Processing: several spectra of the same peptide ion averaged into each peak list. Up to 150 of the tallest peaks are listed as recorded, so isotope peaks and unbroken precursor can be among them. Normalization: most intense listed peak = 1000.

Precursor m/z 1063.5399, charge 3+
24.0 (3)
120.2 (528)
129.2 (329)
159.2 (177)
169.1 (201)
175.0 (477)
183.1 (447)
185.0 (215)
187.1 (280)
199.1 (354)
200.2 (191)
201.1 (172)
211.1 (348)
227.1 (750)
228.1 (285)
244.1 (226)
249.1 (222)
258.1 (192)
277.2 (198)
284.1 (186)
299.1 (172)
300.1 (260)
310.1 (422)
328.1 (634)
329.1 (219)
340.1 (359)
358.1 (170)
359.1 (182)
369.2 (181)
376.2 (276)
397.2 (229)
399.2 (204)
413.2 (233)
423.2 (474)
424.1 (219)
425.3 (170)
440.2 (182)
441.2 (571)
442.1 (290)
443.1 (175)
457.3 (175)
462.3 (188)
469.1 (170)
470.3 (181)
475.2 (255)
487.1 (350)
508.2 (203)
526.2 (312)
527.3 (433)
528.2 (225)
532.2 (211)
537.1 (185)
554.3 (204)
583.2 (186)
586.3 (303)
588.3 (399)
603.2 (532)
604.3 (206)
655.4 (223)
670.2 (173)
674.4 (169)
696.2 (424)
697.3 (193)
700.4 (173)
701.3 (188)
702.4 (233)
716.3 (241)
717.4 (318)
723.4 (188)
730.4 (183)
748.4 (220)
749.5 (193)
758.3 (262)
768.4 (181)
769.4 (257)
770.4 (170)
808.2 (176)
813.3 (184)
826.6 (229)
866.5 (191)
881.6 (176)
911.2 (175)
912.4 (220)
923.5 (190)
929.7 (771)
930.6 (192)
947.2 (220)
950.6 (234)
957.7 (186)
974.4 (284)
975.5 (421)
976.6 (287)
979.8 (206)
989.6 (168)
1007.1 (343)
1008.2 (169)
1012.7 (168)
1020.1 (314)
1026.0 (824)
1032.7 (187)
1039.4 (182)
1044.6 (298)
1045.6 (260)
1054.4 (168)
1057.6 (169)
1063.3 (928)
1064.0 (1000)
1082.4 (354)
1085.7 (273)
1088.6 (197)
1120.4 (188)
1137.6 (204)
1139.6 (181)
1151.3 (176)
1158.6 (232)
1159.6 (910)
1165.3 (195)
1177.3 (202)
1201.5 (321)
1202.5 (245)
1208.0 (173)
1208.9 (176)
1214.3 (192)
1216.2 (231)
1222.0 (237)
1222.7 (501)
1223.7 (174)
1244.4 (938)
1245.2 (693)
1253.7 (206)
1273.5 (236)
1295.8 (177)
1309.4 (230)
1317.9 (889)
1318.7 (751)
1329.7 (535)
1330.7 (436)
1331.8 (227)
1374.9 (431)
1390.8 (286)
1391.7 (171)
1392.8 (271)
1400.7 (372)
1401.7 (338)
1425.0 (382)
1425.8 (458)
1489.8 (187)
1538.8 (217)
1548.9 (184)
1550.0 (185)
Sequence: IPETLFGIFFEEIN(+0.98)HAGAGGIWAELVSNR
How sure: secure
Formula: C148H218N36O43
Monoisotopic mass: 3187.5979 Da
Residues the ladder does not order: E11-N14, G17-I21, W22-A23, S27-N28
Fragment annotation: F immonium = 120.2, W immonium = 159.2, y1+ = 175.0, a2+ = 183.1, b2+ = 211.1, b3+ = 340.1, y3-H2O+ = 358.1, y3-NH3+ or y6++ = 359.1, y3+ = 376.2, b4+ = 441.2, y4-H2O+ = 457.3, y4+ = 475.2, b5+ = 554.3, y5+ = 588.3, b6+ or y14++ = 701.3, y6+ = 717.4, b7+ = 758.3, y15++ = 769.4, b14++ = 826.6, y8+ = 974.4, y19++ = 1012.7, y28+++ = 1026.0, p-H2O+++ = 1057.6, y21++ = 1159.6, y11+ or b22++ = 1201.5, y22++ = 1216.2, y23++ = 1244.4, y24++ = 1317.9, y13+ = 1329.7, y13+ isotope = 1330.7, y25++ = 1374.9, y14+ = 1400.7, y14+ isotope = 1401.7, y26++ = 1425.0, y27++ = 1489.8

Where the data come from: The sample comes from Zea mays. The technique used to fragment the peptides was HCD. The fragment scans are low resolution (about ±0.5 m/z).